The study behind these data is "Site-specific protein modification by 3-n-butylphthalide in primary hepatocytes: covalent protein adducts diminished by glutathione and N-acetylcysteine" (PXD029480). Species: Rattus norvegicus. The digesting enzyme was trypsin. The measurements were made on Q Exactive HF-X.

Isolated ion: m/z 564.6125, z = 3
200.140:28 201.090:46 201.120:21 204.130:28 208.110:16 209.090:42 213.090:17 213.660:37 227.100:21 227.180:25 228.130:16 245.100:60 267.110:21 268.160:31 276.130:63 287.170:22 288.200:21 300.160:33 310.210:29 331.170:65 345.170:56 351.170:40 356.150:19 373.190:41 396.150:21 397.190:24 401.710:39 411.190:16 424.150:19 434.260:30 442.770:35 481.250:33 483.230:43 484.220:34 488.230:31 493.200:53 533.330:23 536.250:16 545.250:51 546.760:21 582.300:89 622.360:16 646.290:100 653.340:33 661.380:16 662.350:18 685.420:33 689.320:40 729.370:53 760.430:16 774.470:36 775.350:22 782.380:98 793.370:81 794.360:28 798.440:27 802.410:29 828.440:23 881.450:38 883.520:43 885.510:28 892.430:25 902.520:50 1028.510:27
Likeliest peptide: QPFQVAEVFTGHM(+15.99)GK
Estimated probability: 99%
PTMs: oxidation on M13 | Molecular formula: C76H114N20O22S | Mass error: +1.1 ppm | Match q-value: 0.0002 | Observed mass: 1690.816 Da | Specificity: one end was not made by the enzyme | Stretches of unproven order: P2-F3, Q4-V5, A6-E7, M13-K15
Labelled peaks: b2-H2O (208.110), b2-NH3 (209.090), y3-CH4SO (287.170), y3 (351.170), b3 (373.190), y7++ (397.190), y5-CH4SO (481.250), b4-H2O (483.230), b4-NH3 (484.220), y4 (488.230), y5 (545.250), y10++ (546.760), b5-H2O (582.300), y6 (646.290), b6-H2O (653.340), y7-CH4SO (729.370), y7-H2O (775.350), y14++ (782.380), y7 (793.370), y8-CH4SO (828.440), b8-H2O (881.450), y8 (892.430), b9-H2O (1028.510)